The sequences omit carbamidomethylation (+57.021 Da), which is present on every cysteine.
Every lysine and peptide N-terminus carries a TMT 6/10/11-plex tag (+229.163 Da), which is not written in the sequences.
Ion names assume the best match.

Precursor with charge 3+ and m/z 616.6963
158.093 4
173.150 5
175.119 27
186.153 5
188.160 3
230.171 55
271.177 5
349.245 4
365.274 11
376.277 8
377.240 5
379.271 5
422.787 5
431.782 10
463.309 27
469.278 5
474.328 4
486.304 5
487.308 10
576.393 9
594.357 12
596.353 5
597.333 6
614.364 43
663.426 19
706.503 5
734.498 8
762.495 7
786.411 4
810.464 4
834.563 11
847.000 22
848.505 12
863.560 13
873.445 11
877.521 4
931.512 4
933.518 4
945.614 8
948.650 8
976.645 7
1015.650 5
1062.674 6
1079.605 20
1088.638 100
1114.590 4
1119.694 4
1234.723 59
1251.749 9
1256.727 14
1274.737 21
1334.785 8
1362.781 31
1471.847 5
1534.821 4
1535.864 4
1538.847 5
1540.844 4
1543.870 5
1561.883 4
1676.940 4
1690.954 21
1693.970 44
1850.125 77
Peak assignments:
- 158.09: y1-NH3
- 175.12: y1
- 230.17: intact tag
- 271.18: y2-NH3
- 349.25: a1
- 377.24: b1
- 431.78: b3^2+
- 469.28: y4-NH3
- 486.30: y4
- 596.35: y5-H2O
- 597.33: y5-NH3
- 614.36: y5
- 706.50: a2
- 734.50: b2
- 786.41: y7
- 834.56: a3
- 873.45: y8
- 1062.67: b5
- 1114.59: y10
- 1119.69: b6
- 1234.72: b7
- 1334.79: a8
- 1362.78: b8
- 1471.85: y11
Proposed sequence: FKQLSGDQPTIR (high, 99%)
Modifications: only the fixed ones
Monoisotopic mass: 1847.0671 Da
Mass error: -0.0 ppm
Matched intensity: 37%
Bonds covered: 9 of 11
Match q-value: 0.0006

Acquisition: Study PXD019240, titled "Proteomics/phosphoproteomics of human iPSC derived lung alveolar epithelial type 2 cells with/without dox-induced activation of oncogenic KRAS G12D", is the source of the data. organism=Homo sapiens. Sample conditions: strain: iPSC line with NKX2-1 GFP and SFTPC tdTomato reporters; material: iPSC-derived alveolar epithelial type 2 cells; genotype: doxycycline-inducible KRAS G12D in AAVS1; extract: whole proteome; tmt mix: doxycycline vs vehicle. Proteins were subjected to digestion with trypsin. MS instrument: Q Exactive HF-X. Multiply charged fragments may be listed at their singly charged m/z, since the data were charge-deconvoluted.